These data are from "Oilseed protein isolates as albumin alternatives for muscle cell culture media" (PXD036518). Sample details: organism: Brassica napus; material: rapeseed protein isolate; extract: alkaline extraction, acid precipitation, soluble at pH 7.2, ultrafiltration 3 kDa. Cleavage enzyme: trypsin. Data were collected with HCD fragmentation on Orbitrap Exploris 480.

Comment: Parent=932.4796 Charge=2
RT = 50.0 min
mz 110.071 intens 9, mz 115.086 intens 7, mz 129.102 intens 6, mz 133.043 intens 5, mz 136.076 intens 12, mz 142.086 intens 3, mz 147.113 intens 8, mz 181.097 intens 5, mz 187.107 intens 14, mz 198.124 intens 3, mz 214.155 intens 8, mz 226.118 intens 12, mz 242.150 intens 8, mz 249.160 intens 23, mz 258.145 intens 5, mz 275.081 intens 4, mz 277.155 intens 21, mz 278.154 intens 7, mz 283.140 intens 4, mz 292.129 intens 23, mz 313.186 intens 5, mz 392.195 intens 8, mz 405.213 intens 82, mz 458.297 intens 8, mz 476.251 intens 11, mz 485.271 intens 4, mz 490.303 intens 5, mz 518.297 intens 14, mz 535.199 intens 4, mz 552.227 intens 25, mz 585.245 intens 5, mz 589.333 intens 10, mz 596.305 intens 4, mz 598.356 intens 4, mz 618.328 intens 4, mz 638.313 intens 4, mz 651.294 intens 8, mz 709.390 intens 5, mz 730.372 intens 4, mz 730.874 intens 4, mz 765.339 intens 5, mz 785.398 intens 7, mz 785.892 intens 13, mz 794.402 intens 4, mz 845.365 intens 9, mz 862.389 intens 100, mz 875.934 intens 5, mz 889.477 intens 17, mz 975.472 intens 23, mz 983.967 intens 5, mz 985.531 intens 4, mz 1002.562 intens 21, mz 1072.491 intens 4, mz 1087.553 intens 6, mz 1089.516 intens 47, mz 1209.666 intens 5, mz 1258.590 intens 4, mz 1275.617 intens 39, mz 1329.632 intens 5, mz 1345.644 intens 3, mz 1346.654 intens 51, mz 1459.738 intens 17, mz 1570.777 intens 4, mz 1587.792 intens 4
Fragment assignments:
147.113,y1 +K
278.154,y2 +M
392.195,y3 +N
552.227,y4 +C[+57.0215]
651.294,y5 +V
765.339,y6 +N
862.389,y7 +P
975.472,y8 +L
1089.516,y9 +N
1275.617,y10 +K[+58.0055]
638.313,y10++
1346.654,y11 +A
1459.738,y12 +I
730.372,y12++
1587.792,y13 +Q
794.402,y13++
875.934,y14++ +Y
277.155,b2 +IY
405.213,b3 +Q
518.297,b4 +I
589.333,b5 +A
889.477,b7 +K[+58.0055]N
1002.562,b8 +L
129.102,y1-H2O
535.199,y4-NH3
845.365,y7-NH3
1072.491,y9-NH3
1258.590,y10-NH3
1329.632,y11-NH3
1570.777,y13-NH3
785.892,y13-NH3++
985.531,b8-NH3
249.160,a2
490.303,a4
214.155,int. QI-CO
242.150,int. QI
258.145,int. AK[+58.0055]
275.081,int. C[+57.0215]N
292.129,int. YQ
313.186,int. QIA
476.251,int. YQIA
485.271,int. IAK[+58.0055]N
585.245,int. PNVC[+57.0215]N
133.043,imm(C(cam))
136.076,imm(Y)
730.874,y12++ M+1
Best candidate: IYQIAK[+58.0055]NLPNVC[+57.0215]NMK (prob. 0.75)